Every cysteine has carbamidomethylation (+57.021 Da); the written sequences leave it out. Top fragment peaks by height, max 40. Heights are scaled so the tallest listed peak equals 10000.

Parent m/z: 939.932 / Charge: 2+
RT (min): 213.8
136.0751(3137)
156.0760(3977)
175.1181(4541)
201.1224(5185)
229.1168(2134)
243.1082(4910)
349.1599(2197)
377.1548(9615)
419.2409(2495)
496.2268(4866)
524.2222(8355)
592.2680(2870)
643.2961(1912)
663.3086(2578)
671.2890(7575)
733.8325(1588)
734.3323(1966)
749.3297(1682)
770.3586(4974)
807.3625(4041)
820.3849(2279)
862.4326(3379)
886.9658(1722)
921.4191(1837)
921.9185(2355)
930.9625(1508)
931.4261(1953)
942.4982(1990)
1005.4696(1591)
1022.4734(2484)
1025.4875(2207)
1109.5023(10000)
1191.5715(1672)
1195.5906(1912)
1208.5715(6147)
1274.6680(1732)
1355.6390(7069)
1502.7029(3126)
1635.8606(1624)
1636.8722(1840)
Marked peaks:
* 175.1181 = y1+ +R
* 419.2409 = y3+ +ML
* 862.4326 = y7+
* 1022.4734 = y8+ +C
* 1109.5023 = y9+ +S
* 1208.5715 = y10+ +V
* 1355.6390 = y11+ +F
* 1502.7029 = y12+ +F
* 820.3849 = y13++ +H
* 377.1548 = b3+ +[Gln->pyro-Glu]-QQH
* 524.2222 = b4+ +F
* 671.2890 = b5+ +F
* 770.3586 = b6+ +V
* 349.1599 = a3+
* 496.2268 = a4+
* 643.2961 = a5+
* 201.1224 = SL internal
Proposed peptide: [Gln->pyro-Glu]-QQHFFVSCSLQDMLR, likely; else [Gln->pyro-Glu]-QQHFFVSCSLQDMIR, long shot

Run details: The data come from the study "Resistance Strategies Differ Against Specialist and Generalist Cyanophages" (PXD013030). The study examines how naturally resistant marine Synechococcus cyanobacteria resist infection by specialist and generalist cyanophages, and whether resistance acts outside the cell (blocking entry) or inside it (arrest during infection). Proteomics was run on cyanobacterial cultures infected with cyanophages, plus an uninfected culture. Conditions of this sample: organism: Synechococcus; treatment: cyanophage infection. Protease: trypsin. Instrument: Q Exactive; fragmentation: HCD.